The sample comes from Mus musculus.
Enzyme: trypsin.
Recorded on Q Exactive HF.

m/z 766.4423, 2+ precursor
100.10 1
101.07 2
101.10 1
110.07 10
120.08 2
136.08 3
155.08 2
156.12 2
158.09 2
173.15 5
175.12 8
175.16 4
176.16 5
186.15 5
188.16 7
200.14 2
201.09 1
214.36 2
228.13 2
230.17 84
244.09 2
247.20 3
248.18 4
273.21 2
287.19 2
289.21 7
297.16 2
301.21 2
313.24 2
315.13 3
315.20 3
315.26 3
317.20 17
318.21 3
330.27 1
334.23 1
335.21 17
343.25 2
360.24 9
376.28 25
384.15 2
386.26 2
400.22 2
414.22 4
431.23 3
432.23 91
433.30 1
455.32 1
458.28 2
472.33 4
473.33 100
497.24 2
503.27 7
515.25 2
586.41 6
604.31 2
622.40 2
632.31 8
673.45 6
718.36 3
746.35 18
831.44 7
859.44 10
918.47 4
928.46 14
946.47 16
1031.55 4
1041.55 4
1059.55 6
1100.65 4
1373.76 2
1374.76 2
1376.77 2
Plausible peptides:
1) [TMT6plex]-SN[Deamidated]AENISIPK[TMT6plex] [almost certain, 99%]
PTMs: a TMT 6/10/11-plex tag on the N-terminus, deamidation on N2 and a TMT 6/10/11-plex tag on K10 | Theoretical neutral mass: 1530.8659 Da | Backbone bonds with an ion: 9 of 9 | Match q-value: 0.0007 | Order not fixed by the main ion series: none
Matched peaks: y1 +K[TMT6plex] = 376.28 | y2 +P = 473.33 | y3 +I = 586.41 | y4 +S = 673.45 | y8 = 1100.65 | b1 +[TMT6plex]-S = 317.20 | b2 +N[Deamidated] = 432.23 | b3 +A = 503.27 | b4 +E = 632.31 | b5 +N = 746.35 | b6 +I = 859.44 | b7 +S = 946.47 | b8 +I = 1059.55 | y2-H2O = 455.32 | b2-H2O = 414.22 | b7-H2O = 928.46 | b8-H2O = 1041.55 | a1 = 289.21 | a4 = 604.31 | a5 = 718.36 | a6 = 831.44 | a7 = 918.47 | a8 = 1031.55 | int. NI-CO = 200.14 | int. AE = 201.09 | int. NI = 228.13 | int. EN = 244.09 | int. AEN = 315.13 | tag ion = 230.17